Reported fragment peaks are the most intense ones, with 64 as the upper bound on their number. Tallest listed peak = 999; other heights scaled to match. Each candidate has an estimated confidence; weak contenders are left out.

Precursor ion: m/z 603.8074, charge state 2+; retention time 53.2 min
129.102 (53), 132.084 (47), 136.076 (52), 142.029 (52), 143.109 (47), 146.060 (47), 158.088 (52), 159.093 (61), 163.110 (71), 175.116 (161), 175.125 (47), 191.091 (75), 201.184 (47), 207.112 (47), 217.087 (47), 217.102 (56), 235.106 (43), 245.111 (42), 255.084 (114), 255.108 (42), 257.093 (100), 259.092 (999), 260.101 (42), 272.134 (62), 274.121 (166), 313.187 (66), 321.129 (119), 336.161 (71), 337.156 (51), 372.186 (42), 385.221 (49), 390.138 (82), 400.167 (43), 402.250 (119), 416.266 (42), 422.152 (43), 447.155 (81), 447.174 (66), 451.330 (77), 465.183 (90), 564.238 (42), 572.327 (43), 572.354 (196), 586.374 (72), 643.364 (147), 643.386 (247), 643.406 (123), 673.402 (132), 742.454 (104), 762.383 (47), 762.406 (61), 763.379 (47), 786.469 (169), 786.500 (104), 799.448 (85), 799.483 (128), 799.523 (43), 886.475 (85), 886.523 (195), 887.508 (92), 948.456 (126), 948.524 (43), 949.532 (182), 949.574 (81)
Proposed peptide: [Acetyl]-MFSGVAGILNR
Confidence: high, 99%
Modified residues: acetylation on the N-terminus; Elemental formula: C53H87N15O15S; Theoretical neutral mass: 1205.6227 Da; Mass error: -18.6 ppm; Explained intensity: 25%; Bond coverage: 7 of 10; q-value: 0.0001; Observed mass: 1205.600 Da; Order taken from the database: M1-F2, G7-I8, L9-N10
Identified fragments: 175.116 [y1]; 272.134 [y2-NH3]; 321.129 [b2]; 385.221 [y3-NH3]; 402.250 [y3]; 447.174 [b4-H2O]; 465.183 [b4]; 564.238 [b5]; 572.354 [y5]; 643.386 [y6]; 742.454 [y7]; 799.483 [y8]; 886.523 [y9]

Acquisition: The sample was prepared from Arachis hypogaea. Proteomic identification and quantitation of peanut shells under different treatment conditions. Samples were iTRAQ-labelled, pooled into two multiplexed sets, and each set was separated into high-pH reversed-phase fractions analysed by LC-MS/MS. Sample conditions: run type: fraction series; material: shell; extract: high-pH reversed-phase peptide fraction; itraq channels: mixed treatment conditions. Digestion of the proteins employed trypsin. Note that the instrument was TripleTOF 5600.